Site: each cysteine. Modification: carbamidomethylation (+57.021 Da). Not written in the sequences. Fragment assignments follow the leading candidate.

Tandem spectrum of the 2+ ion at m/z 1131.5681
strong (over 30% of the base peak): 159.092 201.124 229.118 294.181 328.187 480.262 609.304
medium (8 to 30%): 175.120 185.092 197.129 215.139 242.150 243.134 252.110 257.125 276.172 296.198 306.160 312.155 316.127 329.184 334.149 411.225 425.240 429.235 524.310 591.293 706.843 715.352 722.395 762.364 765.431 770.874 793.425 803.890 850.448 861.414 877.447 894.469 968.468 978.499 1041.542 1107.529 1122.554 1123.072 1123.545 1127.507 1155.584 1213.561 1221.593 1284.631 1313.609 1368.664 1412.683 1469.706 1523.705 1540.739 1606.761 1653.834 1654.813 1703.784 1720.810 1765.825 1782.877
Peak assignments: 294.181 -> y_2; 480.262 -> y_3; 609.304 -> y_4; 722.395 -> y_5; 850.448 -> y_6; 978.499 -> y_7; 1221.593 -> y_9; 1368.664 -> y_10; 1469.706 -> y_11; 1606.761 -> y_12; 803.890 -> y_12^2; 1720.810 -> y_13; 229.118 -> b_2; 328.187 -> b_3; 429.235 -> b_4; 793.425 -> b_7; 894.469 -> b_8; 1041.542 -> b_9; 1155.584 -> b_10; 1284.631 -> b_11; 1412.683 -> b_12; 706.843 -> b_12^2; 1540.739 -> b_13; 770.874 -> b_13^2; 1653.834 -> b_14; 1782.877 -> b_15; 276.172 -> y_2-H2O; 591.293 -> y_4-H2O; 1703.784 -> y_13-NH3; 411.225 -> b_4-H2O; 524.310 -> b_5-H2O; 877.447 -> b_8-NH3; 1523.705 -> b_13-NH3; 762.364 -> b_13-NH3^2; 1765.825 -> b_15-NH3; 201.124 -> a_2; 765.431 -> a_7; 1122.554 -> precursor-H2O^2; 197.129 -> internal TL-H2O; 215.139 -> internal TL; 242.150 -> internal QI; 243.134 -> internal IE; 252.110 -> internal NH; 257.125 -> internal QQ; 329.184 -> internal TLN; 159.092 -> imm(W)
Possible identities:
* VEVTLNHTFNEQQIEWFK 0.99
Modified residues: none | Monoisotopic mass: 2261.1117 Da | Explained intensity: 83% | Cleavages seen: 15 of 17 | Observed mass: 2261.122 Da | Order taken from the database: V1-E2, F17-K18

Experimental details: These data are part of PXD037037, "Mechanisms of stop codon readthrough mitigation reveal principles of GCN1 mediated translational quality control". The study's record names Caenorhabditis elegans and Homo sapiens. The proteins underwent trypsin digestion. Mass spectrometer Q Exactive HF, fragmentation HCD.